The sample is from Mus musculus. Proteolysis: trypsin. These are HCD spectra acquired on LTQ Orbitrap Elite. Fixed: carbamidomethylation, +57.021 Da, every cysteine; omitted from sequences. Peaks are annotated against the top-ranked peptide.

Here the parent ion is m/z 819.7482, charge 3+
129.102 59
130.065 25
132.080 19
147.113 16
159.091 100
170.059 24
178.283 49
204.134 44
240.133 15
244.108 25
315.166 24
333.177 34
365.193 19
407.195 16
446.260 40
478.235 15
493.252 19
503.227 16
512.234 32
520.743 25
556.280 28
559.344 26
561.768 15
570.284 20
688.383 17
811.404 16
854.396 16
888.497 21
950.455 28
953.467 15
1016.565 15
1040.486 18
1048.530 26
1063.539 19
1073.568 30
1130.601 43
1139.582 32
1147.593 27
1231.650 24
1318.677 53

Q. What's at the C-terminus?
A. Lysine, i.e. K.

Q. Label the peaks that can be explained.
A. {"y1 +K": 147.113, "y2 +G": 204.134, "y3 +E": 333.177, "y4 +L": 446.260, "y5 +L": 559.344, "y6 +E": 688.383, "y8 +SL": 888.497, "y10 +GA": 1016.565, "y11 +G": 1073.568, "y12 +G": 1130.601, "y13 +T": 1231.650, "y14 +S": 1318.677, "b2 +WG": 244.108, "b9": 1040.486, "b9++": 520.743, "b10++ +V": 570.284, "y1-H2O": 129.102, "y3-H2O": 315.166, "y21-NH3++": 1048.530, "b9-NH3++": 512.234, "b10-NH3++": 561.768, "Imm-W": 159.091}

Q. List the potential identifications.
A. WGTEDKVSHVSTGGGASLELLEGK
Chance of being right: 99%
Probably mixed in: GLGHQVATDALVAMEK/2 at m/z 820.43, with b4 365.193, y3 407.195, y4 478.235, b5 493.252, y11 1147.593